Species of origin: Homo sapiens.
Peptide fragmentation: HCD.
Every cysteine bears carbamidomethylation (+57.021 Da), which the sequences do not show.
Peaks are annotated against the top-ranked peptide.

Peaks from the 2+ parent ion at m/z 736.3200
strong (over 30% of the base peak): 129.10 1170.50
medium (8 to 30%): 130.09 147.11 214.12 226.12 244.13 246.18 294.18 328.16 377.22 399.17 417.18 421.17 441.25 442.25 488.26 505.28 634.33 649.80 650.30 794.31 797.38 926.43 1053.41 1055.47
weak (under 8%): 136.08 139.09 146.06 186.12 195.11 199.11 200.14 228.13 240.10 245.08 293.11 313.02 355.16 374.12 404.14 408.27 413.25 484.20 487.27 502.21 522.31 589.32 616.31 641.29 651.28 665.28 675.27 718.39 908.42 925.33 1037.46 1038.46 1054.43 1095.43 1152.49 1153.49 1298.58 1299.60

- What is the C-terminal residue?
  K = lysine.

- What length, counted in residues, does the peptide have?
  11 residues in total.

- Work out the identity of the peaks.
  147.11: y1 +K, 246.18: y2 +V, 377.22: y3 +M, 505.28: y4 +Q, 634.33: y5 +E, 797.38: y6 +Y, 926.43: y7 +E, 1055.47: y8 +E, 1170.50: y9 +D, 1298.58: y10 +K, 649.80: y10++, 417.18: b3 +[Acetyl]-MKD, 675.27: b5 +EE, 1095.43: b8 +YEQ, 129.10: y1-H2O, 130.09: y1-NH3, 487.27: y4-H2O, 488.26: y4-NH3, 616.31: y5-H2O, 908.42: y7-H2O, 1037.46: y8-H2O, 1038.46: y8-NH3, 1152.49: y9-H2O, 1153.49: y9-NH3, 641.29: y10-NH3++, 399.17: b3-H2O, 146.06: a1, 244.13: internal KD, 245.08: internal DE, 293.11: internal EY, 374.12: internal DEE, 421.17: internal YEQ, 502.21: internal KDEE, 136.08: Y immonium, 650.30: y10++ isotope

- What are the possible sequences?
  1) [Acetyl]-MKDEEYEQMVK - fairly confident, 90%

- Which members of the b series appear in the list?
  b3, b5 and b8.

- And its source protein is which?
  NF-kappa-B inhibitor alpha (NFKBIA, P25963), residues 37 to 47.

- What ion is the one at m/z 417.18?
  The ion b3 gives the peak at m/z 417.18; it corresponds to the first 3 residues (MKD), charge 1+.

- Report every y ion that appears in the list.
  y1, y2, y3, y4, y5, y6, y7, y8, y9 and y10.